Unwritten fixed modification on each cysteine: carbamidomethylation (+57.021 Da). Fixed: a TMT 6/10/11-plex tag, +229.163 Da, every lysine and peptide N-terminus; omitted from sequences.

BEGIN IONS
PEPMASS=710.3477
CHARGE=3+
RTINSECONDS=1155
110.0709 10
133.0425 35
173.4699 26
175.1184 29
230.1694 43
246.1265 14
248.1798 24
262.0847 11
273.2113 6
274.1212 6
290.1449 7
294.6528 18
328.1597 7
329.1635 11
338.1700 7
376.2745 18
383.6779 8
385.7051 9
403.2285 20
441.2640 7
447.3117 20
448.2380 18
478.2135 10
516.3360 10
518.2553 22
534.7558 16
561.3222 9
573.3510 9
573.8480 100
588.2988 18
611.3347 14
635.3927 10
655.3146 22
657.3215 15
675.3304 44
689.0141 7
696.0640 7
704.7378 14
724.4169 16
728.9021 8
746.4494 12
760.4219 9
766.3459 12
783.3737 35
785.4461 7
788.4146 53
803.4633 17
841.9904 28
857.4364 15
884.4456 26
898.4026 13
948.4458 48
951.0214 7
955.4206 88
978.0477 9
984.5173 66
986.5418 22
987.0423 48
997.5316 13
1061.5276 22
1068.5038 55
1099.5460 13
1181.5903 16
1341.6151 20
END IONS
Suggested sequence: PNM[Oxidation]SICILGDQHDIDR
Estimated confidence: 99%
Lower-ranked matches: nothing close
Mods: oxidation on M3; Formula: C85[13C]4H146N25[15N]O30S2; Matched intensity: 58%; Bonds covered: 14 of 15; Protein: Ribosomal protein (CTHT_0023560, G0S4Z9); Protein positions: 61-76; Observed mass: 2128.021 Da; Order taken from the database: P1-N2
Matched peaks:
m/z 175.12: y1
m/z 290.14: y2
m/z 403.23: y3
m/z 518.26: y4
m/z 655.31: y5
m/z 328.16: y5++
m/z 783.37: y6
m/z 898.40: y7
m/z 955.42: y8
m/z 478.21: y8++
m/z 1068.50: y9
m/z 534.76: y9++
m/z 1181.59: y10
m/z 1341.62: y11
m/z 441.26: b2
m/z 588.30: b3
m/z 675.33: b4
m/z 788.41: b5
m/z 948.45: b6
m/z 1061.53: b7
m/z 766.35: y6-NH3
m/z 383.68: y6-NH3++
m/z 611.33: b4-CH4SO
m/z 657.32: b4-H2O
m/z 724.42: b5-CH4SO
m/z 884.45: b6-CH4SO
m/z 997.53: b7-CH4SO
m/z 760.42: a5
m/z 689.01: precursor-CH4SO+++
m/z 246.13: int IC-CO
m/z 262.08: int NM[Oxidation]
m/z 274.12: int IC
m/z 110.07: imm(H)
m/z 133.04: imm(C(cam))
m/z 230.17: cleaved tag

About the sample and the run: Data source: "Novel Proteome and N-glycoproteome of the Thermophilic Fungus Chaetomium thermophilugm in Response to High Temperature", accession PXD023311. Sample origin: Thermochaetoides thermophila. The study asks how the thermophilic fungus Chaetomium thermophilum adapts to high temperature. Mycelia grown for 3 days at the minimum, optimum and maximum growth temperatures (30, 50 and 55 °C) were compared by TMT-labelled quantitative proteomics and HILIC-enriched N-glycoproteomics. The protein sample was treated with trypsin for digestion. Run on Q Exactive Plus, fragmented with HCD.